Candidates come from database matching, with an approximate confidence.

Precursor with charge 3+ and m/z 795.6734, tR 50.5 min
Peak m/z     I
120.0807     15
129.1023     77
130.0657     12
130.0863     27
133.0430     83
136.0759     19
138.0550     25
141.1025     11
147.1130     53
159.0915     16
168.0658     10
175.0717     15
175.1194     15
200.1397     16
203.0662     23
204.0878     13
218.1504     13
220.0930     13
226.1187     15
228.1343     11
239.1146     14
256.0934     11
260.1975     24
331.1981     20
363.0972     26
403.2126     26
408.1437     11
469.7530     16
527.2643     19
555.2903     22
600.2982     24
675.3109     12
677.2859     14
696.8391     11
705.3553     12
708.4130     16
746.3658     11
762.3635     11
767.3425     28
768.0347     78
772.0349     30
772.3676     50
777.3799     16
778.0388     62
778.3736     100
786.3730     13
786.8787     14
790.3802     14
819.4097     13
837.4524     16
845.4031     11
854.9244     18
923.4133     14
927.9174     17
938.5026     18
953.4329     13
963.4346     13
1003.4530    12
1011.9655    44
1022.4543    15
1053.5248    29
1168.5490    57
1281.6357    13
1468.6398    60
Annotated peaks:
m/z 175.1194: y_1 +R
m/z 403.2126: y_3 +PM
m/z 953.4329: y_7
m/z 1468.6398: y_11
m/z 927.9174: y_15^2+
m/z 963.4346: y_16^2+ +A
m/z 1011.9655: y_17^2+ +P
m/z 203.0662: b_2 +SD
m/z 363.0972: b_3 +C(+57.02)
m/z 677.2859: y_10-18^2+
m/z 1003.4530: y_17-17^2+
m/z 175.0717: a_2
m/z 226.1187: PAG internal
m/z 555.2903: PAGSNK internal
m/z 133.0430: imm C(cam)
m/z 136.0759: imm Y
m/z 159.0915: imm W
Proposed sequence: SDC(+57.02)PAGSNKPW(+15.99)TDC(+57.02)NYLPMR
Match probability: 35%

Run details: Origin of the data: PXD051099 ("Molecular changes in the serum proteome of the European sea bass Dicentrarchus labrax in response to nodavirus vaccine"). The sample is from Dicentrarchus labrax. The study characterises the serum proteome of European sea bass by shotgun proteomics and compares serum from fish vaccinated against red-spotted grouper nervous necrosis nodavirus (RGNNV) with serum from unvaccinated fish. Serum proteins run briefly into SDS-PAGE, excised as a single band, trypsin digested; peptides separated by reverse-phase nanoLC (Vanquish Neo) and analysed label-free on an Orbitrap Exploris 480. The sample: material: blood serum. Digestion of the proteins employed trypsin. MS/MS acquired on Orbitrap Exploris 480.